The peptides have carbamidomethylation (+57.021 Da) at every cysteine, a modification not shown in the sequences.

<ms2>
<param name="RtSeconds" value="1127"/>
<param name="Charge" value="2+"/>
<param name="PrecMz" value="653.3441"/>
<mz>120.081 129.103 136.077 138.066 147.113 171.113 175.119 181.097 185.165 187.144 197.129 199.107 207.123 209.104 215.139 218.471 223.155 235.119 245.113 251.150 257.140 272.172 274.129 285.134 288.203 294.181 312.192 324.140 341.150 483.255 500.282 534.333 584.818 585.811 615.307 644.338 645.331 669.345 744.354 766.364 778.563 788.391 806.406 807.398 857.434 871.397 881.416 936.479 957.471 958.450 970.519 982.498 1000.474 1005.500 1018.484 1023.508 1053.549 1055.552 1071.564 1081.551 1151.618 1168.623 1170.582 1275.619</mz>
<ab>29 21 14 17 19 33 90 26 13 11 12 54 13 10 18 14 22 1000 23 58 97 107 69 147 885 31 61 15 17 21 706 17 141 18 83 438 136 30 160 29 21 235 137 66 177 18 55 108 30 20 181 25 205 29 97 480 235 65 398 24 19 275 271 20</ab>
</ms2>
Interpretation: HPTLLQ[+0.9840]DPDLR
Reliability: confident, 99%
PTMs: deamidation on Q6; Precursor error: +0.9 ppm; Intensity explained: 73%; Bonds covered: 9 of 10; Source protein: Sorting nexin-2 (SNX2, O60749); Protein positions: 249-259; Neutral mass: 1304.674 Da
Explained peaks: 175.12 y1; 288.20 y2; 500.28 y4; 615.31 y5; 744.35 y6; 857.43 y7; 970.52 y8; 1071.56 y9; 1168.62 y10; 584.82 y10²⁺; 235.12 b2; 806.41 b7; 1018.48 b9; 483.26 y4-NH3; 1053.55 y9-H2O; 788.39 b7-H2O; 1000.47 b9-H2O; 207.12 a2; 644.34 precursor-H2O²⁺; 171.11 PT-CO internal; 181.10 PT-H2O internal; 187.14 TL-CO internal; 197.13 TL-H2O internal; 199.11 PT internal; 215.14 TL internal; 294.18 PTL-H2O internal; 312.19 PTL internal; 669.35 PTLLQ[+0.9840]D internal

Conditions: Sample organism: Homo sapiens. Sample conditions: run type: fraction series; strain: HEK293; material: cells; fraction: 11. enzyme=trypsin. Fragmented by HCD.